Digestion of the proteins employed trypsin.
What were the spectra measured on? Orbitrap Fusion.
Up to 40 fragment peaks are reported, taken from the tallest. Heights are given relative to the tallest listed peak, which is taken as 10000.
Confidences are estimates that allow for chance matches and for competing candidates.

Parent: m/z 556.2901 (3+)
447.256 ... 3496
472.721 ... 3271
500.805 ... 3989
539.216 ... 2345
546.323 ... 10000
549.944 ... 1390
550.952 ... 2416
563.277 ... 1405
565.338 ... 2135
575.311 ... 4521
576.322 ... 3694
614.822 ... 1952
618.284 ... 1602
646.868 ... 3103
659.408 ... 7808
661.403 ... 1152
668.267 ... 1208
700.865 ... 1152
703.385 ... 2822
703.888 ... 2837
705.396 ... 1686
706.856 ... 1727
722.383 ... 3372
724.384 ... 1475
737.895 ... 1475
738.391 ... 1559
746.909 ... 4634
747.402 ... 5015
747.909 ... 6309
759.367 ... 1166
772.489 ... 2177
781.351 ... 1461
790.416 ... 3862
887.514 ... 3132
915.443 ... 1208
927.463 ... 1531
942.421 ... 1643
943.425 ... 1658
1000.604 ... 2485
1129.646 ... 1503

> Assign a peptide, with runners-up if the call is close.
* SSSNYQIDLLVGDKK: 99%

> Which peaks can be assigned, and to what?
{"y4": 447.256, "y9^2": 500.805, "b5": 539.216, "y5": 546.323, "y6": 659.408, "y12^2": 703.385, "y12^2+i": 703.888, "y13-H2O^2": 737.895, "y13-NH3^2": 738.391, "y13^2": 746.909, "y7": 772.489, "y14^2": 790.416, "y8": 887.514, "y9": 1000.604}